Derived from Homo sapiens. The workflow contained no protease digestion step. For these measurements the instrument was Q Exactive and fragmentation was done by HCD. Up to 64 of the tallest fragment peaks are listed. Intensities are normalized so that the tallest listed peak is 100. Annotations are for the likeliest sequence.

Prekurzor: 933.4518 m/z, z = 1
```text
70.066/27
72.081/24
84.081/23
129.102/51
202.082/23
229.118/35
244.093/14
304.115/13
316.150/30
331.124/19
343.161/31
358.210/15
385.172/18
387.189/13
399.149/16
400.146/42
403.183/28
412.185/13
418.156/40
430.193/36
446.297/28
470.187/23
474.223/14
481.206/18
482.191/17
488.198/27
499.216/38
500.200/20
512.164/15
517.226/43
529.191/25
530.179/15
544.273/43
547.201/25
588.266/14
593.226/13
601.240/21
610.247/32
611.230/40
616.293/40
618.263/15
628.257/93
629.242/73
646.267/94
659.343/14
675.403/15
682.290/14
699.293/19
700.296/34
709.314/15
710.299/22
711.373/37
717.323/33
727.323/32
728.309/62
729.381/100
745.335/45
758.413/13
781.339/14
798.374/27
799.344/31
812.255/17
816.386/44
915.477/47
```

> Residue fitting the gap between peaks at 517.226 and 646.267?
Observed 129.041, residue mass 129.043, matched to glutamate (E).

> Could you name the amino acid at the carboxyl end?
The residue is valine (V).

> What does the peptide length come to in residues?
Residues: 9.

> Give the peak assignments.
b2 229.12; b3 343.16; b4 430.19; b5 517.23; b6 646.27; b7 745.34; b4-H2O 412.19; b5-H2O 499.22; b5-NH3 500.20; b6-H2O 628.26; b6-NH3 629.24; b7-H2O 727.32; b7-NH3 728.31; b8-NH3 799.34; int SSE 304.12; int SEV 316.15; int ENS 331.12; int SEVA 387.19; int SSEV 403.18; int ENSS 418.16; immonium V 72.08

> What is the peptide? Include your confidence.
VENSSEVAV (confidence 99%)

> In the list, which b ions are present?
b2, b3, b4, b5, b6 and b7.

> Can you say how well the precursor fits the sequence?
Theory gives m/z 933.4524; the error is then -0.6 ppm.

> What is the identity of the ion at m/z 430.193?
m/z 430.193 represents b4, namely the first 4 residues (VENS), charge 1+.